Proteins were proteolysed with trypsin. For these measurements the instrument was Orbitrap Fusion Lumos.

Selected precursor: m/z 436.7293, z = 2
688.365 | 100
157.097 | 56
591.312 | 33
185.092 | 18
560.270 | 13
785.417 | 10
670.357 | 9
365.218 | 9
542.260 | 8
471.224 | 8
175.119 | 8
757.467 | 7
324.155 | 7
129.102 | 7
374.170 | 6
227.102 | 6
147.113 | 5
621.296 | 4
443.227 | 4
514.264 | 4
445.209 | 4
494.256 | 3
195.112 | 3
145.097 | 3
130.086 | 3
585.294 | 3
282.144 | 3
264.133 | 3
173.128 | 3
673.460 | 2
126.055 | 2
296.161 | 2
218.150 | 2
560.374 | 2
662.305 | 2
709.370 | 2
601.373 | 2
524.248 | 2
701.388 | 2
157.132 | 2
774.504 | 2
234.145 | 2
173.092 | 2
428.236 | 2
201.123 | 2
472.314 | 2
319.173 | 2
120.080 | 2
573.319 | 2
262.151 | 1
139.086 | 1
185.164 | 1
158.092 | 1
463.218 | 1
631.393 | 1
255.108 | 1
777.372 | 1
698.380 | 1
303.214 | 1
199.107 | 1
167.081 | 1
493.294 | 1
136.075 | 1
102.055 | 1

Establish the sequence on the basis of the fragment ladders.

The precursor, m/z 436.7293 with charge state 2+, has neutral mass 871.444 Da.

y ladder (C-terminus first), start = water + proton (19.018):
y1 147.113: +128.095 = K
y2 218.150: +71.037 = A
y3 365.218: +147.068 = F
y4 494.256: +129.038 = E
y5 591.312: +97.056 = P
y6 688.365: +97.053 = P
y7 785.417: +97.052 = P
Whole peptide (MH+) minus the last y ion: 87.03 = S

b fragments, read from the N-terminus, starting with one proton (1.007):
b2 185.092: +184.085 = perhaps P + S (order unknown)
b3 282.144: +97.052 = P

matched_peptide = SPPPEFAK; calculated_mass = 871.444 Da.

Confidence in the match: 0.99
Explained peaks:
y1 +K 147.113
y2 +A 218.150
y3 +F 365.218
y4 +E 494.256
y5 +P 591.312
y5(2+) 296.161
y6 +P 688.365
y7 +P 785.417
b2 +SP 185.092
b3 +P 282.144
y1-H2O 129.102
y1-NH3 130.086
y2-NH3 201.123
y6-H2O 670.357
b2-H2O 167.081
b3-H2O 264.133
a2 157.097
int. PP 195.112
int. PE-CO 199.107
int. PE 227.102
int. PPE 324.155
int. PEF 374.170
int. PEFA 445.209
int. PPEF 471.224
int. PPEFA 542.260
imm E 102.055
imm F 120.080